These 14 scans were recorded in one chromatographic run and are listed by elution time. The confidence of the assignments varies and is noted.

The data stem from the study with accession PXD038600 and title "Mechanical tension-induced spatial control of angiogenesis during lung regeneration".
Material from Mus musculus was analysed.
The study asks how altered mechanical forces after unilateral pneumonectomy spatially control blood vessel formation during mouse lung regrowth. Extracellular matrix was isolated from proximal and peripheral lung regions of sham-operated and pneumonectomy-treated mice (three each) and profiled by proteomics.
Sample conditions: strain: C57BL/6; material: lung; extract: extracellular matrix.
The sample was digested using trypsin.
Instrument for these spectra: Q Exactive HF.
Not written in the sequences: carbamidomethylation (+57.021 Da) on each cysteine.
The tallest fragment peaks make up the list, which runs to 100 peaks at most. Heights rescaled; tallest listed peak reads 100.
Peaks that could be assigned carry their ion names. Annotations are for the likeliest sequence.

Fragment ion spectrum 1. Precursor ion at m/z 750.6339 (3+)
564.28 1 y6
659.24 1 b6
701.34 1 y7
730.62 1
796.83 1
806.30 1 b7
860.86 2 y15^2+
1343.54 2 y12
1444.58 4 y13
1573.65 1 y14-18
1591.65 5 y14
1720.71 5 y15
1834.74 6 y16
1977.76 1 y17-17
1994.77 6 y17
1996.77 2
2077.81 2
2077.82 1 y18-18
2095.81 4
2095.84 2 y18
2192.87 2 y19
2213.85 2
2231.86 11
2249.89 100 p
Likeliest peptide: GPTCNEFTGQCHCHAGFGGR (99%)

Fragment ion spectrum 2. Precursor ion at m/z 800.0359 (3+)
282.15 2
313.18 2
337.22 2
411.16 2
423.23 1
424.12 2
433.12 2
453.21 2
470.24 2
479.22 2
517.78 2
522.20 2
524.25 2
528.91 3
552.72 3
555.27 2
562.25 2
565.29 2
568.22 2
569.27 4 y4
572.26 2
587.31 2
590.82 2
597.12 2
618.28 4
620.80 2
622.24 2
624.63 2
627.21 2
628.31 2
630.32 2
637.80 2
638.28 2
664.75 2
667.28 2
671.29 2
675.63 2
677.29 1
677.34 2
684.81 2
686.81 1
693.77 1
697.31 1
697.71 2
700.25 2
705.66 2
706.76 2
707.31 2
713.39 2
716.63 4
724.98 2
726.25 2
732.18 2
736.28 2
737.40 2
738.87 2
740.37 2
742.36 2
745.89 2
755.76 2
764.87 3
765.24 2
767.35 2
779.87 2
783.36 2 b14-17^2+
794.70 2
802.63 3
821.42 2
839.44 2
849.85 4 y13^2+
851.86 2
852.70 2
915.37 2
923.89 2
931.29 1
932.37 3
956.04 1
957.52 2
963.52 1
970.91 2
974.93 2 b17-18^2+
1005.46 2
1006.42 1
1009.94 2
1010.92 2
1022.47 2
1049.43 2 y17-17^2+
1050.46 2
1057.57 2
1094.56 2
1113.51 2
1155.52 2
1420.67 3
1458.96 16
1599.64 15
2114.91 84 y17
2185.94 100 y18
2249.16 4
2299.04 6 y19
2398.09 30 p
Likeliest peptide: VIAPATFHTICQQDSCHQER (80%)

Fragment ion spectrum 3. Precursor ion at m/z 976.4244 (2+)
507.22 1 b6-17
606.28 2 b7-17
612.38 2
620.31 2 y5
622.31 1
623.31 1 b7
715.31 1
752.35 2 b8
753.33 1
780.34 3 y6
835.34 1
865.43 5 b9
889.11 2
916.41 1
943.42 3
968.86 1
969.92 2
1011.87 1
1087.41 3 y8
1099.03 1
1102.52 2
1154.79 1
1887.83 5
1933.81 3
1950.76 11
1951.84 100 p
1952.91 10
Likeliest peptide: GPPASNVELCM[+15.9949]CPANYR (90%)

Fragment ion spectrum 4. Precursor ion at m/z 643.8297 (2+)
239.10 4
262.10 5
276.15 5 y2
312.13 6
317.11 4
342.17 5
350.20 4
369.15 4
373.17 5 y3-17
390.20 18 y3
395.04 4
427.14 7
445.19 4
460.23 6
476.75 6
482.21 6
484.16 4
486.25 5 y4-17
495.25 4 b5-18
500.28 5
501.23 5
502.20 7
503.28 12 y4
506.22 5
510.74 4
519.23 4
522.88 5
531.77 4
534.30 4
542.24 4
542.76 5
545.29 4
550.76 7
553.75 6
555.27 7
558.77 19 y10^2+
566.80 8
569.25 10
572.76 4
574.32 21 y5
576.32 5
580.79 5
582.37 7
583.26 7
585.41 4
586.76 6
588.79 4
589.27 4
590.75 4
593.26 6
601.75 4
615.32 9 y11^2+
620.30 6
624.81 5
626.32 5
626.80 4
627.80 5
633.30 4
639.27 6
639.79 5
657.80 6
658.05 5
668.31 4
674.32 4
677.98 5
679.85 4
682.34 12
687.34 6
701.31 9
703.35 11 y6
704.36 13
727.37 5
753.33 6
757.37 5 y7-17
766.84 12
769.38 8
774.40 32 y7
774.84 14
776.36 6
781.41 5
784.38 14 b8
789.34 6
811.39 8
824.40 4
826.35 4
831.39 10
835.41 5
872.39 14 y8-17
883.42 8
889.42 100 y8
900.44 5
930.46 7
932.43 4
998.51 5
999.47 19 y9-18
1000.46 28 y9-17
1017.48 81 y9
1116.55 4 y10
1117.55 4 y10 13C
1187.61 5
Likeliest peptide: GLVQDAEAINEK (99%)

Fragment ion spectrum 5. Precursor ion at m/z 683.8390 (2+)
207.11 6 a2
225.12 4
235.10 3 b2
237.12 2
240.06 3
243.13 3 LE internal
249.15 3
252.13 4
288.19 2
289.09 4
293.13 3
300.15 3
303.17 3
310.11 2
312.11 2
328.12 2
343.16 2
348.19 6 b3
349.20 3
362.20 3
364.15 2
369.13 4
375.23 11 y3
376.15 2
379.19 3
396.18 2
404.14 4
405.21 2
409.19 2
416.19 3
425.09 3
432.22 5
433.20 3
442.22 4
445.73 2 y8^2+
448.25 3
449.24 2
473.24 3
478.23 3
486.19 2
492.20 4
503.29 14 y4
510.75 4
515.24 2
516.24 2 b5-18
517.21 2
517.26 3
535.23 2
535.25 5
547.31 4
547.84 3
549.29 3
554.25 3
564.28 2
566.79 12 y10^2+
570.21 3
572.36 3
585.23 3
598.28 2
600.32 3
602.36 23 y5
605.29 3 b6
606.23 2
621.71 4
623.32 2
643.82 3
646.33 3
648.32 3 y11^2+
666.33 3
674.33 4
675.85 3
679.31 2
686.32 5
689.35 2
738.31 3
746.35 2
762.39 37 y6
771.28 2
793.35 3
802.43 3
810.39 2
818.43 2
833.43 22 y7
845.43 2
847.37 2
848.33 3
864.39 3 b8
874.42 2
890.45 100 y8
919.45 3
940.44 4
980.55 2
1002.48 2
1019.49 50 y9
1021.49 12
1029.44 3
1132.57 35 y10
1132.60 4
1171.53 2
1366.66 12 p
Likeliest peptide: AYLEGACVQSLR (99%)

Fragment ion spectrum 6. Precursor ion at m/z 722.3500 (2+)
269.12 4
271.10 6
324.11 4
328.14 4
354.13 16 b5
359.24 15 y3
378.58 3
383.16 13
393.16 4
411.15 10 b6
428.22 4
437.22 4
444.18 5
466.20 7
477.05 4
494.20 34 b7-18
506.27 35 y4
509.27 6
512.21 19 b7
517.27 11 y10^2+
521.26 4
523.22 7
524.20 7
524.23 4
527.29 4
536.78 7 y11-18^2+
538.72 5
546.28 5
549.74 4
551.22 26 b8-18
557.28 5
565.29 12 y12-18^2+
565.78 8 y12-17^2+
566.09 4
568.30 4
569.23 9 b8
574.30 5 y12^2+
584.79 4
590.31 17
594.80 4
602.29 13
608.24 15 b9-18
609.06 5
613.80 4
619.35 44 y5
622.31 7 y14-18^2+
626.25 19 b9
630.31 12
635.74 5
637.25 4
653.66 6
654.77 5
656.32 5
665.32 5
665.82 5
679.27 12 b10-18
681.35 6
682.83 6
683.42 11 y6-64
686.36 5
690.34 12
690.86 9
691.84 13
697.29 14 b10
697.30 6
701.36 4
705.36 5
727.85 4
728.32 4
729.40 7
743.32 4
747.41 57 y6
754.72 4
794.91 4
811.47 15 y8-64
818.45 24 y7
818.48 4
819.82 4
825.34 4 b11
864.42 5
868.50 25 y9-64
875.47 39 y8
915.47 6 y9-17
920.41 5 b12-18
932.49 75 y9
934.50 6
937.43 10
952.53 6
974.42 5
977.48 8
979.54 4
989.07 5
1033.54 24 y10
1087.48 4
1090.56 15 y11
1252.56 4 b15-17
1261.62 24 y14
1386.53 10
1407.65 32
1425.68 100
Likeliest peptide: [-17.0265]-QAGGGGTGGAQLM[+15.9949]ALR (99%)

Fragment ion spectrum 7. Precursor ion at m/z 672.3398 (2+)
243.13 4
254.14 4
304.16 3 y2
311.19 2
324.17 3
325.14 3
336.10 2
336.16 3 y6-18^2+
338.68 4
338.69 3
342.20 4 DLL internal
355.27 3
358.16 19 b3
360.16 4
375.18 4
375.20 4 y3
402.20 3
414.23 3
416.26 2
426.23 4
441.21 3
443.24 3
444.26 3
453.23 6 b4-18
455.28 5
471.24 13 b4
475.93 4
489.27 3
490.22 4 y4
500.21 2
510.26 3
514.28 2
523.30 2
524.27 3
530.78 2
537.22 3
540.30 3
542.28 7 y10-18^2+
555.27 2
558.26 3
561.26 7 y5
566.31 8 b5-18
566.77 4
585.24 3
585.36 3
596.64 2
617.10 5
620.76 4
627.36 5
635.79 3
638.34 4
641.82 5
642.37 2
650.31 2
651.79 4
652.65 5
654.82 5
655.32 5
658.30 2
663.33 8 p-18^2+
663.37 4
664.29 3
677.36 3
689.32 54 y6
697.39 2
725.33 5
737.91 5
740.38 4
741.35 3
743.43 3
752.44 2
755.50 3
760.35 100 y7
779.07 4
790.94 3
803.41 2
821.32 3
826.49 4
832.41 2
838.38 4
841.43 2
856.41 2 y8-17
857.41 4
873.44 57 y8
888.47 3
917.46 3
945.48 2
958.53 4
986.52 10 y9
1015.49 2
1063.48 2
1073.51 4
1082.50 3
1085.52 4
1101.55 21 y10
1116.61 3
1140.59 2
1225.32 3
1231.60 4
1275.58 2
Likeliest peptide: LEDLLAQADAER (99%)

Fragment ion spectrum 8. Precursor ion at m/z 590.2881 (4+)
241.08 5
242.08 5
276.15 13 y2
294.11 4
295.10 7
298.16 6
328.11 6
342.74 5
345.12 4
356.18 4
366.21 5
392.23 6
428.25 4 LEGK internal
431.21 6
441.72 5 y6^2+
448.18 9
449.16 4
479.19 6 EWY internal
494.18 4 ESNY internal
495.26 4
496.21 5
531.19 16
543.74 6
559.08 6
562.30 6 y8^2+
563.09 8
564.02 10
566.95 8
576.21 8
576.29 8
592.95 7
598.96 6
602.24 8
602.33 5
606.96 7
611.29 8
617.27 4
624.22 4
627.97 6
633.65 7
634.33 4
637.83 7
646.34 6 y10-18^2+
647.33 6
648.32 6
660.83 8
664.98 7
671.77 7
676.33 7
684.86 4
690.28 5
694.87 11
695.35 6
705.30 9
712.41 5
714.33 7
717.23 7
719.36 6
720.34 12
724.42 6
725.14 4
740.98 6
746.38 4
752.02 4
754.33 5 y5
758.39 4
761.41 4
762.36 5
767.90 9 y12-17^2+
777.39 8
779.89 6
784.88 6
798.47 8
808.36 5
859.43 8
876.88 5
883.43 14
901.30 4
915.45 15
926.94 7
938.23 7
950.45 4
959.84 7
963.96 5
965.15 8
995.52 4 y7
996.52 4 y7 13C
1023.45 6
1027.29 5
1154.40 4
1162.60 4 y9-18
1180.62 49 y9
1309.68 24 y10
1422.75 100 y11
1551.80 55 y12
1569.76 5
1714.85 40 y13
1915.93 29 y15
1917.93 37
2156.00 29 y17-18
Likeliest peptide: ALEESNYELEGKIKEWYEK (99%)

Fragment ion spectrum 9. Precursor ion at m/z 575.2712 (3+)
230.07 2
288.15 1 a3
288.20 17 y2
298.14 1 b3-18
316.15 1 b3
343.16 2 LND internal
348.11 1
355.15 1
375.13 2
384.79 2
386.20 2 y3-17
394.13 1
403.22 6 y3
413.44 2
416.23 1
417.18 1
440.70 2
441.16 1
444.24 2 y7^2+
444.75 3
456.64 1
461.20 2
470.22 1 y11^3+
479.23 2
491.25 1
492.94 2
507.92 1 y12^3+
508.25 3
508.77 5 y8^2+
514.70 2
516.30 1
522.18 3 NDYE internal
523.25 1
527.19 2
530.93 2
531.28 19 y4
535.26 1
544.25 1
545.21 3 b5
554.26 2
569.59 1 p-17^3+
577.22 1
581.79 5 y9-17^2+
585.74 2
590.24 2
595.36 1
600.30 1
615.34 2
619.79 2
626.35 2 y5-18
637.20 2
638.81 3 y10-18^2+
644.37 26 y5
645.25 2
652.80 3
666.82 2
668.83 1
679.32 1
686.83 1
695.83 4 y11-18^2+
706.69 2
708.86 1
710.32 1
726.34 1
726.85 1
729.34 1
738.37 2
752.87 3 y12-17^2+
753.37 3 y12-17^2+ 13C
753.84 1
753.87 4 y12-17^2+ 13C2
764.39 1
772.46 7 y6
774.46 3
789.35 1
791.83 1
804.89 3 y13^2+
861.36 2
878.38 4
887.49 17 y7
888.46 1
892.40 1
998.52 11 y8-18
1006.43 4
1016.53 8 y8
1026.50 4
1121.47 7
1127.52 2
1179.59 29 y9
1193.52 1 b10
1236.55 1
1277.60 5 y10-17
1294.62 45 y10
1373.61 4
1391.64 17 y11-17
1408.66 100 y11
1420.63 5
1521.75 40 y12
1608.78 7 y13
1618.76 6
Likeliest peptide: DSLNDYEDKLQDLR (99%)

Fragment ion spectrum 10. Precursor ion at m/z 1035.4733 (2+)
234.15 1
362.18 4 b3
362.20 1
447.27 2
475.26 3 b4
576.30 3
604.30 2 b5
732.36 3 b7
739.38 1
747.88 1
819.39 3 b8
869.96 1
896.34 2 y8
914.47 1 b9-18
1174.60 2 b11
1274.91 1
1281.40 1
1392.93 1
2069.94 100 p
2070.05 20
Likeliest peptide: [-17.0265]-QLHIEGASLELSDDDTESK (90%)

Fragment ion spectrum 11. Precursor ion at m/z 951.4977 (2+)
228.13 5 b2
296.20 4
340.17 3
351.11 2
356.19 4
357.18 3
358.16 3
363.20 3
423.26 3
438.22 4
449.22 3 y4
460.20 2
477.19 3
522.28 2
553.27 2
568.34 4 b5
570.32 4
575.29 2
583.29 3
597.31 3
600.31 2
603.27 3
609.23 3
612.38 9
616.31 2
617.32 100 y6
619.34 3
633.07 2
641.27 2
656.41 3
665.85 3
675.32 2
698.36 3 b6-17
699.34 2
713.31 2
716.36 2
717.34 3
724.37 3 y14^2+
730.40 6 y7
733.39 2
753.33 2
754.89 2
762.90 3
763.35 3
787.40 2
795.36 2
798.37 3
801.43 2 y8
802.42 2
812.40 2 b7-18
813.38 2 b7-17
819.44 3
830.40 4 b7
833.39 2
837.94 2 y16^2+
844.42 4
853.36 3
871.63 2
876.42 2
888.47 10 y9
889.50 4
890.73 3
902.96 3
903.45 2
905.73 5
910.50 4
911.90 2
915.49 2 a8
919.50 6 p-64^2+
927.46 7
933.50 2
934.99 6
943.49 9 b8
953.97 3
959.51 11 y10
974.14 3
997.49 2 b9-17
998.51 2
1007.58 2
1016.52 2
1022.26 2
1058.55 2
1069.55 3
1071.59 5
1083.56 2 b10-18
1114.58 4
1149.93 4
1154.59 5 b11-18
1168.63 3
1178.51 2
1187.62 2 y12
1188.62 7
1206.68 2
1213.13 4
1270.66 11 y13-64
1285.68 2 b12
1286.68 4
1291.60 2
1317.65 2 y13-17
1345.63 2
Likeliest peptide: VQLNLM[+15.9949]DLASAIPASQSK (99%)

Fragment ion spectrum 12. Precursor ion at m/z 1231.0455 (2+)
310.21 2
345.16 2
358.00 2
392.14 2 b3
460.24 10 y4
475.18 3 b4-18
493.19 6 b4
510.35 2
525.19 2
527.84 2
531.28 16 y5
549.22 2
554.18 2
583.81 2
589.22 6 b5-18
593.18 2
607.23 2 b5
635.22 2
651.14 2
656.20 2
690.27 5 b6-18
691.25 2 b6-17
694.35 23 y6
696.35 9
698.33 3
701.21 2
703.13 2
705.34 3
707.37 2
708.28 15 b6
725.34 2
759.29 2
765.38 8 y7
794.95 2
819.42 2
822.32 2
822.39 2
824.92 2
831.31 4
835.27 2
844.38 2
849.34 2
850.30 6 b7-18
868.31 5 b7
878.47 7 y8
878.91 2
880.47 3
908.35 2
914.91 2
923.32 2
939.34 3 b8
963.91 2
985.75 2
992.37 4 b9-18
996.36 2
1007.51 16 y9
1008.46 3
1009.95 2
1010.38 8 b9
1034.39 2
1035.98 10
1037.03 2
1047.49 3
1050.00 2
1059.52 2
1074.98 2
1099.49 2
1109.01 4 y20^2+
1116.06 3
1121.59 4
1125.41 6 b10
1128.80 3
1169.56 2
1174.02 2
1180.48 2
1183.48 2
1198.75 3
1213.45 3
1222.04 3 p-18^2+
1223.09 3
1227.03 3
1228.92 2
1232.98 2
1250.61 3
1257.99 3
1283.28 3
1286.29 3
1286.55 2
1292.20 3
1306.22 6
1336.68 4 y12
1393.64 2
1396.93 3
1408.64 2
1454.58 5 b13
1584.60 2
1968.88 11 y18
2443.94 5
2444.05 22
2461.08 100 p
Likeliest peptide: DEFTNTCAADSEIELAYADVAR (99%)

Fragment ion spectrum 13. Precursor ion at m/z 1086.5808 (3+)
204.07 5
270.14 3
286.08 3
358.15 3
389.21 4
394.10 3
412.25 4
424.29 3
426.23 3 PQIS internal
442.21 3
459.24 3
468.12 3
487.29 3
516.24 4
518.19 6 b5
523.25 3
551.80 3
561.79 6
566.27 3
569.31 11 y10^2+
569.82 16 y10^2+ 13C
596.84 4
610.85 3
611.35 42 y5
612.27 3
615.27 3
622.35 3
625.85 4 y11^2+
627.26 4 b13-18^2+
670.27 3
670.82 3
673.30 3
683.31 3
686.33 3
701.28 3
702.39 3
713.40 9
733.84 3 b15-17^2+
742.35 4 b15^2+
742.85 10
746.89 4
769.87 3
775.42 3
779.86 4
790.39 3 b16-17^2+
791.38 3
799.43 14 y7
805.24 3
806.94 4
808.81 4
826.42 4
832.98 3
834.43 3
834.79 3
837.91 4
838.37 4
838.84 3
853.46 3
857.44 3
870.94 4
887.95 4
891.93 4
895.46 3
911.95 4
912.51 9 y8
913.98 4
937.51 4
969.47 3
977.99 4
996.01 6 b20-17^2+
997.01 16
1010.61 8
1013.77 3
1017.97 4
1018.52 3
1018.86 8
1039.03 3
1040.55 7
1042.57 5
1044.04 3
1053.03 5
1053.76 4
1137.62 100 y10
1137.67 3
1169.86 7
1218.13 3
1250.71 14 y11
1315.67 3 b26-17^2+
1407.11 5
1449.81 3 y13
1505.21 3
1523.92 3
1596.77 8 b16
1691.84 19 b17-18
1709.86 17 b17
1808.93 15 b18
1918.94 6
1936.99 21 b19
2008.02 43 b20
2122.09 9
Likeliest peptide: CAATNAAGTTQSHVLLLVQALPQISTPPEIR (90%)

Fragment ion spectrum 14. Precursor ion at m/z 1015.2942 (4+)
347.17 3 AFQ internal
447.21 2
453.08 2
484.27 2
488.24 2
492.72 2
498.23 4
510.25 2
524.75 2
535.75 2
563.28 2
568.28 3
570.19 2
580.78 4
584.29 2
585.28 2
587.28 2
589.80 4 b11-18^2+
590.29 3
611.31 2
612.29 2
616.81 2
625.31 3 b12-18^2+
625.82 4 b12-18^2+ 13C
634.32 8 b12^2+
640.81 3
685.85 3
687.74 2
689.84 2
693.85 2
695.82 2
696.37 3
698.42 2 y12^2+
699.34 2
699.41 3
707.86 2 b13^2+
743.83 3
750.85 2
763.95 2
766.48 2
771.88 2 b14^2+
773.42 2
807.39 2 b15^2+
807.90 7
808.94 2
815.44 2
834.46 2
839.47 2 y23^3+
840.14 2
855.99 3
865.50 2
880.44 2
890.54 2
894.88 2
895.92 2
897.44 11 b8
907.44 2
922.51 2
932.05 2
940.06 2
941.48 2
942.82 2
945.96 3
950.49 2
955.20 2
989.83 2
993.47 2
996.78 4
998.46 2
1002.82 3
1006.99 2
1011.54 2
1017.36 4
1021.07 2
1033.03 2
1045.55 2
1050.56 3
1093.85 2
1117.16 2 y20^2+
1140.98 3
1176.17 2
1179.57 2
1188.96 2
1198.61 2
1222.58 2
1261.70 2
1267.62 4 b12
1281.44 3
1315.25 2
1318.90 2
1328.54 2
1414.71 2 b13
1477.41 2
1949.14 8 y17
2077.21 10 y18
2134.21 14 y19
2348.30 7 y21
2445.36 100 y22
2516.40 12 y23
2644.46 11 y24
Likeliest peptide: AIVDVHFDPTTAFQAPDVGQALLQQIQVSRPWALAVR (90%)